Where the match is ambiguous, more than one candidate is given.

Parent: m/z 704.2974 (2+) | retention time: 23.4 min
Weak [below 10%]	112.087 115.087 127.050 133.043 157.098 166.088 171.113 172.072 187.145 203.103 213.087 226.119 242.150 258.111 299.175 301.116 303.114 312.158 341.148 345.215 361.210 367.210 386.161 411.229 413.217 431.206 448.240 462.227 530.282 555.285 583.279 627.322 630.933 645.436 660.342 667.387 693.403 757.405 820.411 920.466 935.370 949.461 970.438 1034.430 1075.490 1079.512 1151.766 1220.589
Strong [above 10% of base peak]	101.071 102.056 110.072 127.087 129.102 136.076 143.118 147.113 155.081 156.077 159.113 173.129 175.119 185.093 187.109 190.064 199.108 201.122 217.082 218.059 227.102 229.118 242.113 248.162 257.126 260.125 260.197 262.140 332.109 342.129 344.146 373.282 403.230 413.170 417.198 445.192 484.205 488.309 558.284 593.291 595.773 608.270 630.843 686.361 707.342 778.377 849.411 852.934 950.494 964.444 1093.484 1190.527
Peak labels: immonium E (102.056) | y(1)-H2O (129.102) | immonium C(cam) (133.043) | y(1) (147.113) | a(2) (190.064) | b(2) (218.059) | int. AAV (242.150) | int. DAA (258.111) | y(2) (262.140) | int. PED (342.129) | y(3) (361.210) | int. PEDA (413.170) | y(4) (448.240) | int. PEDAA (484.205) | y(11)^2 (595.773) | y(5) (608.270) | y(6) (707.342) | y(7) (778.377) | y(8) (849.411) | y(9) (964.444) | y(10) (1093.484) | y(11) (1190.527)
Peptide: GC(cam)PEDAAVC(cam)SVDK
Reliability: secure, 99%
PTMs: carbamidomethylation on C2 and carbamidomethylation on C9; Precursor mass error: -0.3 ppm; Cleavages seen: 11 of 12; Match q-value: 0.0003; From protein: Cation-independent mannose-6-phosphate receptor (IGF2R, B1H0W0); Organism: Canis lupus; Neutral mass: 1406.580 Da

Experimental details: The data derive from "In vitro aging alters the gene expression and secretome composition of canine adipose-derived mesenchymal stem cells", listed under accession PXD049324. The origin of the sample is Canis lupus familiaris. Conditions of this sample: strain: adipose-derived mesenchymal stem cells; material: secretome (conditioned culture medium); health: healthy donor; medium: serum-free DMEM low glucose, 48 h; extract: TCA/deoxycholate protein precipitation, trypsin digest. Protease: trypsin. The instrument used was Q Exactive Plus.